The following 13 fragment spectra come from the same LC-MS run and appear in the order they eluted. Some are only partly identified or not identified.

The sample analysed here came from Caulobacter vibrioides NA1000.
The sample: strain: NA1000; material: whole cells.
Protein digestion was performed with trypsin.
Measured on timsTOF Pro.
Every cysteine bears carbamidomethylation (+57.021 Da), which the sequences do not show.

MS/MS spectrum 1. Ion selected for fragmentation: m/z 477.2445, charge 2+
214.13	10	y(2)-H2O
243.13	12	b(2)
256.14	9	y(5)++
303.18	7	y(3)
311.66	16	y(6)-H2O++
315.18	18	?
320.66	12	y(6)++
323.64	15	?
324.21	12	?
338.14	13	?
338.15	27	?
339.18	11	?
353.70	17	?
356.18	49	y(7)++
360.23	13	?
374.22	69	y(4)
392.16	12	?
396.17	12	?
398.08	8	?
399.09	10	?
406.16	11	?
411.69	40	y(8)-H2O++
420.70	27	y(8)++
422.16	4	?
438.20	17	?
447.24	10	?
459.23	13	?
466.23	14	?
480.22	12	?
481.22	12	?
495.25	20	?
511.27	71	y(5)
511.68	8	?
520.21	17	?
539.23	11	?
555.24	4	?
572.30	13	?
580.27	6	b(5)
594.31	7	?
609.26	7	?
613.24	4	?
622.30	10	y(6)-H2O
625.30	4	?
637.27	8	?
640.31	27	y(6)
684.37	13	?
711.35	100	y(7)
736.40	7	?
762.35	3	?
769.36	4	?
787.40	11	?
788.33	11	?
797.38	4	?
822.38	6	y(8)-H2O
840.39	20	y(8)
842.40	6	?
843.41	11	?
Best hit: IEAEHAAGR (near certain)
Error: +1.9 ppm | Precursor neutral mass: 952.474 Da

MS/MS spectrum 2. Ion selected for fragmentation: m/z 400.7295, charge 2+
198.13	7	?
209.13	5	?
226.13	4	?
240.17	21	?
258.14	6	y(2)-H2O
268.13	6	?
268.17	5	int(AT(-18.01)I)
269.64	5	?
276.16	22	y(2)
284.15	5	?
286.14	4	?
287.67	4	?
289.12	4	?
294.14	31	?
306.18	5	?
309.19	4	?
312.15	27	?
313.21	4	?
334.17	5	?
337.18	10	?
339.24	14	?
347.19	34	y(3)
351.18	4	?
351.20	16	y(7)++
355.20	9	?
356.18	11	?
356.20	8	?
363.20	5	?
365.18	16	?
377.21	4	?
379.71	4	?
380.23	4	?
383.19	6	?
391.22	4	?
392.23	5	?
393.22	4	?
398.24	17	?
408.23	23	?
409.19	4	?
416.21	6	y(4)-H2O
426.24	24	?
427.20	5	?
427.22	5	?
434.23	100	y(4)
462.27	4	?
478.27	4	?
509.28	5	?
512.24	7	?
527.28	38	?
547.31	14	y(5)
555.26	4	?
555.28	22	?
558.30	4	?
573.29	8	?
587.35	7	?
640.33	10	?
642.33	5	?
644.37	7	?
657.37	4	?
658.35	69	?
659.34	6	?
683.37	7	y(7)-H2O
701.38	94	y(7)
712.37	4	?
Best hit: VAT(-18.01)ISAEK (very likely)
Error: +0.6 ppm | Precursor neutral mass: 799.444 Da

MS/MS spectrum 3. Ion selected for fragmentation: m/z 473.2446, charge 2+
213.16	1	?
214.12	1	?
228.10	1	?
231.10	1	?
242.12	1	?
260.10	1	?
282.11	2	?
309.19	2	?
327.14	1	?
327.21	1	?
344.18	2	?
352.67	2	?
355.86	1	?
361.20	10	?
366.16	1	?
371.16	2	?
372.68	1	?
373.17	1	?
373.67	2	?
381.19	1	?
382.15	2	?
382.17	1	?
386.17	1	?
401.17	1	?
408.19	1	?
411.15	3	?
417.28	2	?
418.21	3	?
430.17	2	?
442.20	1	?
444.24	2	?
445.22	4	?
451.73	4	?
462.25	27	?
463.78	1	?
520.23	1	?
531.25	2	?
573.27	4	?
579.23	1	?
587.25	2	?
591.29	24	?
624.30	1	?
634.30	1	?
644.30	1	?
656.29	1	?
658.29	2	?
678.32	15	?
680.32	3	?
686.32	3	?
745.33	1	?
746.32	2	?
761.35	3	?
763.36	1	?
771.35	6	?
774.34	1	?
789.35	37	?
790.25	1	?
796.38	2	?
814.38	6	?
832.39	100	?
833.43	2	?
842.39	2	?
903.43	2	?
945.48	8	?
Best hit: unassigned
Precursor neutral mass: 944.475 Da

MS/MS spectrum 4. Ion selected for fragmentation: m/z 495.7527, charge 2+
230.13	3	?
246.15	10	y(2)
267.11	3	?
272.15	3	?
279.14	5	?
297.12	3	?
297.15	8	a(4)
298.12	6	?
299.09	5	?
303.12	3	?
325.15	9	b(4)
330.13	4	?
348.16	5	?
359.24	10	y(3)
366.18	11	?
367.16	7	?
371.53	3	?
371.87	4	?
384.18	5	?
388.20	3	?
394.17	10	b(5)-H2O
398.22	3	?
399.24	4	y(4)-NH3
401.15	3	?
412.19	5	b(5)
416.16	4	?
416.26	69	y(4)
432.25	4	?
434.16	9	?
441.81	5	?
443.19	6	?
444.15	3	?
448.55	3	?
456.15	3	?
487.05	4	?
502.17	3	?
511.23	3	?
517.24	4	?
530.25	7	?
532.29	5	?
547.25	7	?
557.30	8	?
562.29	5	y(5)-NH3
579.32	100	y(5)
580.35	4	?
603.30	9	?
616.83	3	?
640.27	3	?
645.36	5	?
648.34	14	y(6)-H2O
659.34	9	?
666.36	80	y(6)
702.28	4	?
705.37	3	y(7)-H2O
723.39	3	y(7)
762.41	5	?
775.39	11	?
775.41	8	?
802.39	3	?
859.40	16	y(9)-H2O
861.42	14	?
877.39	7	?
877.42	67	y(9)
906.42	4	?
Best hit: LD(-18.01)GGSYGLAR (toss-up); or ID(-18.01)GGSYGLAR (toss-up); or LDGGS(-18.01)YGLAR (long shot)
Precursor neutral mass: 989.491 Da

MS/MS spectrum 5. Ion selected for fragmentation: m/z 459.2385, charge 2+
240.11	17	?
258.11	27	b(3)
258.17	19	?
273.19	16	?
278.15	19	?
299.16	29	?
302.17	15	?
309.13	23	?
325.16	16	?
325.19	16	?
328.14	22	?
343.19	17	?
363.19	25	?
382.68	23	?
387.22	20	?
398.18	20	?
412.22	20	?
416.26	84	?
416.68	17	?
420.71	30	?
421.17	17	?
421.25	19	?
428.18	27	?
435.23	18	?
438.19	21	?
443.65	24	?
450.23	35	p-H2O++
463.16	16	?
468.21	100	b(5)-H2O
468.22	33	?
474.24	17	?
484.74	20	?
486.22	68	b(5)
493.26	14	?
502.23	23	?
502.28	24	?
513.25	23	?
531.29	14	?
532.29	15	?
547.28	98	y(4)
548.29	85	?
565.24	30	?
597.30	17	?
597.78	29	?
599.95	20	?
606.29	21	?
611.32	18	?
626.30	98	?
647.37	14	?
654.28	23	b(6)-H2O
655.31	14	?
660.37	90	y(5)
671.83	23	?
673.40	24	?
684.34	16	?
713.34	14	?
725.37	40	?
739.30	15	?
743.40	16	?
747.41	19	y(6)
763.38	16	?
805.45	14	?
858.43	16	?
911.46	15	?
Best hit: ST(-18.01)SLDWVK (toss-up); or S(-18.01)TSLDWVK (toss-up)
The peaks do not settle the modification site.
Precursor neutral mass: 916.462 Da

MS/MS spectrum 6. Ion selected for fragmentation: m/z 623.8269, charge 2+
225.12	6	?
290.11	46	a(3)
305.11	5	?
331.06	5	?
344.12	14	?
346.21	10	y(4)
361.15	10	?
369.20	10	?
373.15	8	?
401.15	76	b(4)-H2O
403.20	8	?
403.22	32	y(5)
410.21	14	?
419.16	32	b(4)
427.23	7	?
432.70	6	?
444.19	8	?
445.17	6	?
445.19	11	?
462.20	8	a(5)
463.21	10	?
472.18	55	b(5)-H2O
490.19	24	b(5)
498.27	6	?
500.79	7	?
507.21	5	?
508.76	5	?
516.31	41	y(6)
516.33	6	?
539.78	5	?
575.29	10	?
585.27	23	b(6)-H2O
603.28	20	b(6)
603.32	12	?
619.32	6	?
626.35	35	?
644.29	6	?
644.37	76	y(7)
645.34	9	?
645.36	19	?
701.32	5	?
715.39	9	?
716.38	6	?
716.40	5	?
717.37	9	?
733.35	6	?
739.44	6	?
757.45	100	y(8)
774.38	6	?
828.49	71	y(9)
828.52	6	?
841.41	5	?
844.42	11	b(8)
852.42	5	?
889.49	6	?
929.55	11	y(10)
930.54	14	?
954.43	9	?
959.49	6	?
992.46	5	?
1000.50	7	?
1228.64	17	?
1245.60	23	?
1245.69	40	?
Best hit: D(-18.01)GYTALQLGAGAK (likely); or DGYT(-18.01)ALQLGAGAK (long shot)
The peaks do not settle the modification site.
Precursor neutral mass: 1245.639 Da

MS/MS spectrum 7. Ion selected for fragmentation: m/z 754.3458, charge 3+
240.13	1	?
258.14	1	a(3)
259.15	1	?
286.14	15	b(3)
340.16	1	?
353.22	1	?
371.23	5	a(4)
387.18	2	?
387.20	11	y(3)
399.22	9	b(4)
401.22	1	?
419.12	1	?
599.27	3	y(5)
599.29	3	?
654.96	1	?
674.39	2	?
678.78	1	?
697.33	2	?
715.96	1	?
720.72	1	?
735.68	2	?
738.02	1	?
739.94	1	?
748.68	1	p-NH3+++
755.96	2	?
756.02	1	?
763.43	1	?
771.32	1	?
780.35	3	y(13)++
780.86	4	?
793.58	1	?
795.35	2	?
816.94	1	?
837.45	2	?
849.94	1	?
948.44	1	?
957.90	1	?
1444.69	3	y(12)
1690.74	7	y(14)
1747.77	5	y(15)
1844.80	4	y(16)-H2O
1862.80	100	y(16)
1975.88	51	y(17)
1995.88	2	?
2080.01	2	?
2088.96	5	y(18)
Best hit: GDIIN(+0.98)GMDFNEAERVPDPDR (likely); or GDIINGMDFNEAERVPDPDR with an M+1 precursor (long shot)
Deamidation and a 13C precursor both add about 1 Da.
Precursor neutral mass: 2260.016 Da

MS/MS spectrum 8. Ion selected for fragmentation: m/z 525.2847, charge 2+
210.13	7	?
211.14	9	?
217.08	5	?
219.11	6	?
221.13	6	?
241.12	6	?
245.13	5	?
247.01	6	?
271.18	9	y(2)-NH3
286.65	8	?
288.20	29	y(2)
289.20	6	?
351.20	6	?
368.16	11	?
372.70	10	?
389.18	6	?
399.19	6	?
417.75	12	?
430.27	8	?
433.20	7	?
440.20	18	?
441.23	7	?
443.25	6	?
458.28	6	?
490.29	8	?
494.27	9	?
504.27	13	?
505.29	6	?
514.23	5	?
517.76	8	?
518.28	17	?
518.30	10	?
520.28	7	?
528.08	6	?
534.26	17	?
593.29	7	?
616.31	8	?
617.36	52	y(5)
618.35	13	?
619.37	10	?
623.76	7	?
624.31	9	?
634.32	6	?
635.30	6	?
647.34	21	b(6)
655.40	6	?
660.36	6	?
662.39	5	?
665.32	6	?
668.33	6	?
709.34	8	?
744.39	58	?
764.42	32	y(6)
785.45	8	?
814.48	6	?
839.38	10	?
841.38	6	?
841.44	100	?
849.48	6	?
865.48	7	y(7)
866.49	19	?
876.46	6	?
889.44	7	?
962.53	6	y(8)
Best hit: SPTFLTDIR (near certain)
Error: -0.4 ppm | Precursor neutral mass: 1048.555 Da | Cleavage: one end was not made by the enzyme

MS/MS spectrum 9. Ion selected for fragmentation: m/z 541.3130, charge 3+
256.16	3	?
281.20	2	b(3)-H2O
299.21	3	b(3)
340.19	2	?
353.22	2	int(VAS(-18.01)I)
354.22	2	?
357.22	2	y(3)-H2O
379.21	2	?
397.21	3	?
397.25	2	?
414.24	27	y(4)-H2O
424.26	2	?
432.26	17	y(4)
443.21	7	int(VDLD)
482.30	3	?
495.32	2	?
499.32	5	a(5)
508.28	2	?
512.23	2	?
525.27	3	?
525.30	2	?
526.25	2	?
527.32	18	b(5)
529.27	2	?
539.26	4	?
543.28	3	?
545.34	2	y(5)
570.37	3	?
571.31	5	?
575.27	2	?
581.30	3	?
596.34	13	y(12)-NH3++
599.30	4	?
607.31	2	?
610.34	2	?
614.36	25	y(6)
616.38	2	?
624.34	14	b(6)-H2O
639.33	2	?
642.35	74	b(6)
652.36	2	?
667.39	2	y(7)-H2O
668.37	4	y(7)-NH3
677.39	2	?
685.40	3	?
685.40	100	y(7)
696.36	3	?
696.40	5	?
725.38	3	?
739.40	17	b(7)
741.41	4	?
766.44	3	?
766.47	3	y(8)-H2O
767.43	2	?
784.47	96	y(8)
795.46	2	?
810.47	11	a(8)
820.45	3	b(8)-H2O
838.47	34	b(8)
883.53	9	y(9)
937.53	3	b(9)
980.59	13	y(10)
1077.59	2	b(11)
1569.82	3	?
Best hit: AKVDLDPVVAS(-18.01)IGLSR (very likely)
Error: -1.7 ppm | Precursor neutral mass: 1620.917 Da

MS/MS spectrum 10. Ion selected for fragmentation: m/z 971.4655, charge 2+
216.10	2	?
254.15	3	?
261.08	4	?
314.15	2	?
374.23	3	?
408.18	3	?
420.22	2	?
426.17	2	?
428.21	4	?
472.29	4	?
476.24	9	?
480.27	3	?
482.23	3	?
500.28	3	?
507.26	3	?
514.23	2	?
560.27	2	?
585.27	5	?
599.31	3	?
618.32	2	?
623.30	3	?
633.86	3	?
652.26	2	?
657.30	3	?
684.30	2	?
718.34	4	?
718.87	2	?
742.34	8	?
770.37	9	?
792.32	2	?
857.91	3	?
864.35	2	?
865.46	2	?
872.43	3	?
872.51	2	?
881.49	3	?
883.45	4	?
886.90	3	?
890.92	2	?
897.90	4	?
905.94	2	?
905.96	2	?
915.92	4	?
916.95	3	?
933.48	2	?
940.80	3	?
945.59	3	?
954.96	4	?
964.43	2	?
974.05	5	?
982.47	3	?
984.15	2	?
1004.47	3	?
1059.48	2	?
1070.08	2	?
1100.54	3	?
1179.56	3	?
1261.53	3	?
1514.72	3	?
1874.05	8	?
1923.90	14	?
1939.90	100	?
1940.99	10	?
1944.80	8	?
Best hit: no reliable match
Precursor neutral mass: 1940.916 Da

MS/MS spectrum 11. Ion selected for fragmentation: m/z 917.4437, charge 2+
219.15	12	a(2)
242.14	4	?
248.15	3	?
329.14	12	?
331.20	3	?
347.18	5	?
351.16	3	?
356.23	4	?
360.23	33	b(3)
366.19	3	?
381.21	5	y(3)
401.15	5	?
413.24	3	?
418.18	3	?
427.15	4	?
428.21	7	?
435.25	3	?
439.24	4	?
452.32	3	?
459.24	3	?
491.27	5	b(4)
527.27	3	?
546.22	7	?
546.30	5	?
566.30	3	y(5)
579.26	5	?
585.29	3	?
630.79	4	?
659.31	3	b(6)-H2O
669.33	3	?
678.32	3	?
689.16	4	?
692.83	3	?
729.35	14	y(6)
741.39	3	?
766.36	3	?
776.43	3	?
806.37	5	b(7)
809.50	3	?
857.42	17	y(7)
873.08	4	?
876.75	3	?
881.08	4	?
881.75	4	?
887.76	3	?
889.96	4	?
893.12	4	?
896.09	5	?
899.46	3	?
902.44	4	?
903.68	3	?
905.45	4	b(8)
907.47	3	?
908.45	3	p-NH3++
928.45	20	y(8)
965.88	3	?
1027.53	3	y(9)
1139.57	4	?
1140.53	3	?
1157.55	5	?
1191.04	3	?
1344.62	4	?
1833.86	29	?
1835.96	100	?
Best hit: VFLMGEEVAQYQGAYK with an M+1 precursor (very likely)
Precursor neutral mass: 1832.873 Da (M+1 peak)

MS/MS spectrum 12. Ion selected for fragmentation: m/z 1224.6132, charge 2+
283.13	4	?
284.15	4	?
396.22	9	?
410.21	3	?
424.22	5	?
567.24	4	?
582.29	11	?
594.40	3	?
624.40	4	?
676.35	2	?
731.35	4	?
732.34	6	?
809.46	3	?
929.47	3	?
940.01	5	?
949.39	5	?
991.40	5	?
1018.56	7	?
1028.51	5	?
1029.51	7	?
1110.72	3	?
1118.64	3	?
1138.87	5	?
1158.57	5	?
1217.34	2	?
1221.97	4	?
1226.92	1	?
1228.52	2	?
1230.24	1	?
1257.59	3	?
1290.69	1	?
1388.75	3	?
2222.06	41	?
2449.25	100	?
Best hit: no confident match
Precursor neutral mass: 2447.212 Da

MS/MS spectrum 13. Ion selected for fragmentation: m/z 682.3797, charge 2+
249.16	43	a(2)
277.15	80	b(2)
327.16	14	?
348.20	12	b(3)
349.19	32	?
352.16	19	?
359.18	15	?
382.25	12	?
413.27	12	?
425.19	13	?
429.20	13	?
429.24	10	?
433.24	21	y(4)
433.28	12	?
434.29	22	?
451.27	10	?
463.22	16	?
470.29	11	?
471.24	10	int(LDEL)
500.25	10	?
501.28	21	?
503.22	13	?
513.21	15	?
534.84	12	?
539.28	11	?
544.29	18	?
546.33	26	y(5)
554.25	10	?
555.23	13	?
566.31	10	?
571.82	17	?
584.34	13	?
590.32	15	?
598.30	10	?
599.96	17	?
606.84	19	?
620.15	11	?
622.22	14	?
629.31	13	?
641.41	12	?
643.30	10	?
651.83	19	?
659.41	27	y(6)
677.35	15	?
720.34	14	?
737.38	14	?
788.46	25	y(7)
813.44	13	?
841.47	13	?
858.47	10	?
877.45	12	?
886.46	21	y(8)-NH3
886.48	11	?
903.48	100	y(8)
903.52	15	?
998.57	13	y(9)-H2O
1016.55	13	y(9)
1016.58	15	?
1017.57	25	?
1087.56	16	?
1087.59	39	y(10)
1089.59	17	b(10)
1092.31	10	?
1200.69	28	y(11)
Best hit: YLALDELLSAQK (near certain)
Error: +3.9 ppm | Precursor neutral mass: 1362.745 Da